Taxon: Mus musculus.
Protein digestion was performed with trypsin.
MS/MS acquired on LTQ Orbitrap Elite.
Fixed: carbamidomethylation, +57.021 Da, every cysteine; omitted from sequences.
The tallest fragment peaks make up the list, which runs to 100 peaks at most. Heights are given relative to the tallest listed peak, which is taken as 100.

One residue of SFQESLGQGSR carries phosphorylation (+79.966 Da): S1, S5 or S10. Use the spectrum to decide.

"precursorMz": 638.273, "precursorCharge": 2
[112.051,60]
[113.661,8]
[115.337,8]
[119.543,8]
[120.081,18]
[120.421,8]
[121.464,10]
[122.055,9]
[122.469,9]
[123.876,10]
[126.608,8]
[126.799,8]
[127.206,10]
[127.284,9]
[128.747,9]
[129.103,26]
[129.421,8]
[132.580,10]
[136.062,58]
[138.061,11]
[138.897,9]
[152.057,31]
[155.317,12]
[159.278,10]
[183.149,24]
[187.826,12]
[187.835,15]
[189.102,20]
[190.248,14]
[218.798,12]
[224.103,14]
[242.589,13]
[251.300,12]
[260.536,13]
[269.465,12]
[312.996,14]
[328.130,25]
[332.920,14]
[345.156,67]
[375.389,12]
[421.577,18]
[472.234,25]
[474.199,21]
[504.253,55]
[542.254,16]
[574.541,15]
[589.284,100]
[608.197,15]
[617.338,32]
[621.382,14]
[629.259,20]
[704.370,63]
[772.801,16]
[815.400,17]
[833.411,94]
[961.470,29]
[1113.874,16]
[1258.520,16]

Take y7 at 704.370, y8 at 833.411 and y9 at 961.470: this evidence fits S1 and not S5. The modification must be on S1, not on S10, to fit y5 at 504.253, y7 at 704.370 and y8 at 833.411. The modification lies on S1, hence S[Phospho]FQESLGQGSR.

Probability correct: 99%
Fragment ions: 120.081 [imm(F)] | 345.156 [b3-H3PO4] | 472.234 [y9-H2O++] | 474.199 [b4-H3PO4] | 504.253 [y5] | 589.284 [parent-H3PO4++] | 617.338 [y6] | 704.370 [y7] | 815.400 [y8-H2O] | 833.411 [y8] | 961.470 [y9]